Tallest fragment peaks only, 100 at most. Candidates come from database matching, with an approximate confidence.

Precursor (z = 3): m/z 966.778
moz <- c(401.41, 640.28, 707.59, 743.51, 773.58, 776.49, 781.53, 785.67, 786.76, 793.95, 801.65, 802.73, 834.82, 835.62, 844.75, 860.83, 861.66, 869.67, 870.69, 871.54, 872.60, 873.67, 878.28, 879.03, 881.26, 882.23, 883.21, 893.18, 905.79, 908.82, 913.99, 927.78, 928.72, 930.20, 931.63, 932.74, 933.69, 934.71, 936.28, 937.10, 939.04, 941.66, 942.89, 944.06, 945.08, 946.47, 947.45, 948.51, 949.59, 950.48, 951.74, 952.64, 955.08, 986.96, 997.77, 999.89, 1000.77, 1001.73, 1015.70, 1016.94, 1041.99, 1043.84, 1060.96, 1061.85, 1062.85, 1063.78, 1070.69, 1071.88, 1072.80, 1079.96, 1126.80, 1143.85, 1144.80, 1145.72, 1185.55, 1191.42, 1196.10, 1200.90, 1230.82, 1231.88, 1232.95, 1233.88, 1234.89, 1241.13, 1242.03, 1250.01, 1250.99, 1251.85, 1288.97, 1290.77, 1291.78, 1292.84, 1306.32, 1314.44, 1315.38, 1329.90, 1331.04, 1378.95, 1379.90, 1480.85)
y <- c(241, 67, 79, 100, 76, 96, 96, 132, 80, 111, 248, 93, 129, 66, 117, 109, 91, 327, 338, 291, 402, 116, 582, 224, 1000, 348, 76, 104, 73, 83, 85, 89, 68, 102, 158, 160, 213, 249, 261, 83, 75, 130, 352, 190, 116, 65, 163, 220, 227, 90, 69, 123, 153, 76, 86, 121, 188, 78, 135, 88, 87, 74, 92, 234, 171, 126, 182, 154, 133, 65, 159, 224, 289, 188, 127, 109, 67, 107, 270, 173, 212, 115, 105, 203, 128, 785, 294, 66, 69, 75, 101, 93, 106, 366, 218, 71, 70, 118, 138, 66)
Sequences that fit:
#1 EEIKADESIEPAEGAVDDQEENVEPR, probability 90%
Mods: none; Calculated monoisotopic mass: 2897.3050 Da; Intensity explained: 29%; Backbone bonds with an ion: 10 of 25; Species: Selaginella moellendorffii; Order taken from the database: E1-I9, P11-A12, E13-A15, E21-V23, P25-R26
Fragment annotation: 1250.01 b23++, 878.28 y16++, 872.60 y7, 1314.44 b24++, 942.89 y17++, 1144.80 b10, 1230.82 y10, 401.41 y3, 1000.77 y8, 1145.72 b10 iso1, 1231.88 y10 iso1, 1126.80 b10-H2O, 1015.70 b9, 873.67 y7 iso1, 793.95 y14++, 743.51 y6, 1001.73 y8 iso1, 1329.90 y11, 1331.04 y11 iso1, 1480.85 b14-H2O

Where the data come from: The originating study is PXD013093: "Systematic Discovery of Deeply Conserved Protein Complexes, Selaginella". The sample was prepared from Selaginella moellendorffii. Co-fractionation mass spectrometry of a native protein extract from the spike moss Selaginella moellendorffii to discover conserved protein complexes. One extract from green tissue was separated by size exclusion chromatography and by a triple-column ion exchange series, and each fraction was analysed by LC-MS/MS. Recorded for this sample: run type: fraction series; material: green tissue; extract: native protein extract, size exclusion chromatography; fraction: SEC fraction 04. Proteolysis: trypsin. Source instrument: Orbitrap Fusion Lumos. Expect fragment mass errors of up to 0.5 m/z.